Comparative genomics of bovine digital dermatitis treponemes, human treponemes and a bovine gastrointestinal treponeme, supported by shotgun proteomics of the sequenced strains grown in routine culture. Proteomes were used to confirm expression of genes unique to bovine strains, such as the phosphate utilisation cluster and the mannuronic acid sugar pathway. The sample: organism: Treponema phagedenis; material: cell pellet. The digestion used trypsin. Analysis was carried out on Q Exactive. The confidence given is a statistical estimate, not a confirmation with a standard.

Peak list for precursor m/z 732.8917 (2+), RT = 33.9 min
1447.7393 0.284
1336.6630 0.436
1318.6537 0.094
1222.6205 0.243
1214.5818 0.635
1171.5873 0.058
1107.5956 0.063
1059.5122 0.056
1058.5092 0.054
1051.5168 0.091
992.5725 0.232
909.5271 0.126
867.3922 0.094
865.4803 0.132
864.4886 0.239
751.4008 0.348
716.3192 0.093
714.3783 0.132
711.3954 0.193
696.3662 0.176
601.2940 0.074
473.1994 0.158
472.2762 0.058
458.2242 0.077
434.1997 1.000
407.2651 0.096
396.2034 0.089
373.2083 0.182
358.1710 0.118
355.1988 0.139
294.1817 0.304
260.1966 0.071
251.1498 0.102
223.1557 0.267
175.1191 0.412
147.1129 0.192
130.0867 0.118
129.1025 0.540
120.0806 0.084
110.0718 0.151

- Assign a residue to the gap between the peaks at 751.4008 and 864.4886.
  The distance between the peaks is 113.0878, which fits the residue mass of leucine or isoleucine (L/I), 113.0841.

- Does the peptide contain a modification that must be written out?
  No, none to report.

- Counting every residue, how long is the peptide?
  12 amino acid residues.

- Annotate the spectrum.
  F immonium at 120.0806 | y(1)-18 at 129.1025 | y(1)-17 at 130.0867 | y(1) at 147.1129 | y(2) at 294.1817 | b(3) at 358.1710 | y(3) at 407.2651 | int LSEQ at 458.2242 | b(4) at 473.1994 | b(5) at 601.2940 | b(6)-18 at 696.3662 | b(6) at 714.3783 | y(6) at 751.4008 | y(7) at 864.4886 | y(8) at 992.5725 | b(9) at 1058.5092 | b(9)+i at 1059.5122 | y(9) at 1107.5956 | b(10) at 1171.5873 | y(10) at 1222.6205 | b(11) at 1318.6537 | y(11) at 1336.6630

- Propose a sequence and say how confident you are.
  #1 KNDDKLSEQLFK (0.99)

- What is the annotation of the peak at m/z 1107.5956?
  The m/z 1107.5956 peak is y(9), meaning the last 9 residues (DKLSEQLFK), charge 1+.

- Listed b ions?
  b3, b4, b5, b6, b9, b10 and b11.

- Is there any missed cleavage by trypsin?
  2 left uncut: after K1 and K5.